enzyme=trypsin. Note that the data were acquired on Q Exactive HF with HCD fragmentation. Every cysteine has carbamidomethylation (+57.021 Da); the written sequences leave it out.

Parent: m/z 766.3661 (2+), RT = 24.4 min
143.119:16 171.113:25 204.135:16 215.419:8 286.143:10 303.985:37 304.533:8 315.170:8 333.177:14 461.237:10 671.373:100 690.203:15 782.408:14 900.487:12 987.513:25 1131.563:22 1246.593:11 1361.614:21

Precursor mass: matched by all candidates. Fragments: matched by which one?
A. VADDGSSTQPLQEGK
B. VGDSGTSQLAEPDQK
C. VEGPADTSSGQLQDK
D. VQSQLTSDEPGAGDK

A fits best. Matched b and y ions: 11 for A, 0 for B, 2 for C and 1 for D.

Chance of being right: 99%
Annotated peaks: 143.12 a2 | 171.11 b2 | 204.14 y2 | 286.14 b3 | 315.17 y3-H2O | 333.18 y3 | 461.24 y4 | 671.37 y6 | 782.41 y7-NH3 | 900.49 y8 | 987.51 y9 | 1131.56 y11 | 1246.59 y12 | 1361.61 y13